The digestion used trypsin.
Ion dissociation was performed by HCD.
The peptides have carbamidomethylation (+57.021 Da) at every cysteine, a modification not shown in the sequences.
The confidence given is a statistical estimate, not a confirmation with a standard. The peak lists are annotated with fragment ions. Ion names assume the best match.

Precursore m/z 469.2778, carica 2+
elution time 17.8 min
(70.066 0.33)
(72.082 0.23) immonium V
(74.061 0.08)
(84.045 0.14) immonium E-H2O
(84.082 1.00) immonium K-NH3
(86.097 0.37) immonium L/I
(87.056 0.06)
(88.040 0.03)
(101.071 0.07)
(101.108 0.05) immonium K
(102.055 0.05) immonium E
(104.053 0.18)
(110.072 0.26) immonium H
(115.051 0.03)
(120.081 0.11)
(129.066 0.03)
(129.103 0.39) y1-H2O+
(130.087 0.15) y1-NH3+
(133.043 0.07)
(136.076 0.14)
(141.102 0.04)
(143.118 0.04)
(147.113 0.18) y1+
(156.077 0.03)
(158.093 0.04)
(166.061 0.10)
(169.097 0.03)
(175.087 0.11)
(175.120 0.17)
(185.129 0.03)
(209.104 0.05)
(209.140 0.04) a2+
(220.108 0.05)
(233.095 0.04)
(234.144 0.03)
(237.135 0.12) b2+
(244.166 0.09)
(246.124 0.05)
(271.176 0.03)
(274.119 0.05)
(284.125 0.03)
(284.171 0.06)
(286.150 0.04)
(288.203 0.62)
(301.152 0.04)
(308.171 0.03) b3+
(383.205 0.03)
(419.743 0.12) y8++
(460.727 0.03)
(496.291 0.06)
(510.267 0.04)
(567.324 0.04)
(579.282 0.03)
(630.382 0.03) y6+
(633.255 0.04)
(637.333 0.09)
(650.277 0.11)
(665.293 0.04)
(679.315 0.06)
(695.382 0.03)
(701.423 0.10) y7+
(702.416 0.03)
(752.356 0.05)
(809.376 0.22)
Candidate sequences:
1) VHALEAGIK	0.55
2) something else	0.45